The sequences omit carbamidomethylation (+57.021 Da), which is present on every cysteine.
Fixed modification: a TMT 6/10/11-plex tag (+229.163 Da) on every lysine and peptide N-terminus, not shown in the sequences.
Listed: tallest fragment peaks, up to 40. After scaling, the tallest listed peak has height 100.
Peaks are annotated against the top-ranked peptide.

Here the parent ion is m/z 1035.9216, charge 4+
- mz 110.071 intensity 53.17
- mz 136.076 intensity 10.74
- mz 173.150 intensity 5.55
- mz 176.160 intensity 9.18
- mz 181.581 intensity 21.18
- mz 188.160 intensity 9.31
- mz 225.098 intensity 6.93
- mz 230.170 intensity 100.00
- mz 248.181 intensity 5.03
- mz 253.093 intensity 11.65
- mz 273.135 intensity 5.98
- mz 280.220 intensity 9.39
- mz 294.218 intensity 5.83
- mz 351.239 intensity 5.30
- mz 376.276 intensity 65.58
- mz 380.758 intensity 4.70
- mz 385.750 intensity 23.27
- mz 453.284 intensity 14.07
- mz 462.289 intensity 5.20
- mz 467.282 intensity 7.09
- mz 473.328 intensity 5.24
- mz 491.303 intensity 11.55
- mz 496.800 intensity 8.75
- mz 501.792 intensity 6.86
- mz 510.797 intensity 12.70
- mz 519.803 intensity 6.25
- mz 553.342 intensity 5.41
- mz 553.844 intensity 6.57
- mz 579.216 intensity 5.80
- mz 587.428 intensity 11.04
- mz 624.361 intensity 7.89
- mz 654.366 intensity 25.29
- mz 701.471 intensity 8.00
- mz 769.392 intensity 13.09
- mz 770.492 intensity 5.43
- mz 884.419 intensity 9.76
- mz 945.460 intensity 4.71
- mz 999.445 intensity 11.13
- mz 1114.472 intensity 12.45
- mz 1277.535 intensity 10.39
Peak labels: 376.28 = y1 +K | 491.30 = y2 +D | 654.37 = y3 +Y | 769.39 = y4 +D | 884.42 = y5 +D | 999.45 = y6 +D | 1114.47 = y7 +D | 1277.54 = y8 +Y | 587.43 = b1 +K | 294.22 = b1 2+ | 701.47 = b2 +N | 351.24 = b2 2+ | 770.49 = b3-H3PO4 | 385.75 = b3-H3PO4 2+ | 467.28 = b4-H3PO4 2+ | 510.80 = b5-H3PO4 2+ | 624.36 = b7-H3PO4 2+ | 225.10 = internal-DH-CO | 253.09 = internal-DH | 110.07 = imm H | 136.08 = imm Y | 230.17 = cleaved tag
Peptide matches: {"KNS[Phospho]YSLNS[Phospho]DNNNDHM[Oxidation]QDDHYDDDDYDK": "95%"}
Precursor mass error: -0.9 ppm | Source protein: AP complex subunit beta (PF3D7_0528100, Q8I3I6) | Location: 587-613 | Species: Plasmodium falciparum | Measured neutral mass: 4139.657 Da

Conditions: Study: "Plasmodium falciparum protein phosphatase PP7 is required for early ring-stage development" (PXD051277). The sample derives from Plasmodium falciparum 3D7. Saponin-lysed schizont pellets, urea lysis, LysC/trypsin digestion, TMT10plex labelling and pooling, SMOAC (TiO2 then Fe-NTA) phosphopeptide enrichment, basic reversed-phase fractionation; Orbitrap Eclipse with HCD MS2 or SPS-MS3 acquisition. Enzyme used for proteolysis: trypsin. Spectra from Orbitrap Eclipse, fragmentation method HCD.